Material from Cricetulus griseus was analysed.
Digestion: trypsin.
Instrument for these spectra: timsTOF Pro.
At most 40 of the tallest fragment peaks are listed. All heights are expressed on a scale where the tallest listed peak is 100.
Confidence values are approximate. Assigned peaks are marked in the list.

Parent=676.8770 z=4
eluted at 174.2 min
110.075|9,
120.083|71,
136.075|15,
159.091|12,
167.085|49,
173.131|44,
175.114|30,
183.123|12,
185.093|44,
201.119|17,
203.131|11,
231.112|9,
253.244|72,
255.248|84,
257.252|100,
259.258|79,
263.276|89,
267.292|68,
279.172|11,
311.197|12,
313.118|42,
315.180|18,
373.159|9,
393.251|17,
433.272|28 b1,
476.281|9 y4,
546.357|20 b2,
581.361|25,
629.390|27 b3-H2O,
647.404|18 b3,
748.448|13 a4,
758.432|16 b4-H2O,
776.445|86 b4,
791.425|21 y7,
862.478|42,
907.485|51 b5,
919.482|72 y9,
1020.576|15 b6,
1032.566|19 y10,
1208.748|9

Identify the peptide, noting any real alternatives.
[TMTpro]-QLTEMLPSILNQLGADSLTSLR
Estimated confidence: 99%

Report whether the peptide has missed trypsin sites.
No missed sites.

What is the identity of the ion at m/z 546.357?
The ion observed at m/z 546.357 is b2. It represents the first 2 residues (QL), charge 1+.

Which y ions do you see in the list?
y4, y7, y9 and y10.

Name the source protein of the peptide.
Transcription factor BTF3 (I79_016847, G3I0G1), residues 142 to 163 (other genes whose proteins hold it: 10).